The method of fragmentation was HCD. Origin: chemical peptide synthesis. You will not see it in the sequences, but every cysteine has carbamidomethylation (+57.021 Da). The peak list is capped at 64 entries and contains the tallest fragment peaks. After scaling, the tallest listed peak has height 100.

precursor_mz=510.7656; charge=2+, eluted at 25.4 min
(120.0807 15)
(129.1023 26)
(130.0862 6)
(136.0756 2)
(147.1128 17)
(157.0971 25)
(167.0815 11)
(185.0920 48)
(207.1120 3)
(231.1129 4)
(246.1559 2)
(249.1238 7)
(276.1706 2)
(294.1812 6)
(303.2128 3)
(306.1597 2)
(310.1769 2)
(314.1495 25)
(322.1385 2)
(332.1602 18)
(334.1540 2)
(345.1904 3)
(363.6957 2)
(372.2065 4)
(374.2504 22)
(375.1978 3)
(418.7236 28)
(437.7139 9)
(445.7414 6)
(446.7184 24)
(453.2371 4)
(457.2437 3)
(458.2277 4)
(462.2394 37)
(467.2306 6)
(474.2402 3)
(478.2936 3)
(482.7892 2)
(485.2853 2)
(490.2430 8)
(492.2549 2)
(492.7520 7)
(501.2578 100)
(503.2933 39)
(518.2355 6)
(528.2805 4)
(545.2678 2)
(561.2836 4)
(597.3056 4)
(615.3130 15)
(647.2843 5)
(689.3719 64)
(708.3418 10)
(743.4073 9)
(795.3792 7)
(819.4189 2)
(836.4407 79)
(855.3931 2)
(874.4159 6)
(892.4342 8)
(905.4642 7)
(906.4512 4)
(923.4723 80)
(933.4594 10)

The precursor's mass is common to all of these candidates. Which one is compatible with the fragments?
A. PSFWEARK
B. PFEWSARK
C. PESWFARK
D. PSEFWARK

Candidate A.

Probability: 99%
Ions assigned:
- y7, 923.4723
- y6, 836.4407
- y5, 689.3719
- b2, 185.0920
- y4, 503.2933
- y7++, 462.2394
- y6++, 418.7236
- y1-H2O, 129.1023
- b3-H2O, 314.1495
- a2, 157.0971
- y3, 374.2504
- b3, 332.1602
- y1, 147.1128
- immonium F, 120.0807
- b2-H2O, 167.0815
- b7++, 437.7139
- a4, 490.2430
- y7-H2O, 905.4642
- b4, 518.2355
- y1-NH3, 130.0862
- b7, 874.4159
- b5, 647.2843
- y7-NH3, 906.4512
- y7-H2O++, 453.2371
- y5++, 345.1904
- y2, 303.2128
- internal-FW, 334.1540
- y6-NH3, 819.4189
- internal-FW-CO, 306.1597
- y4-H2O, 485.2853
Apparently also in the isolation window: EFKSAYFK, 2+, precursor 510.26. Ions: y2 294.1812, y3 457.2437, y4 528.2805, y5 615.3130, y6 743.4073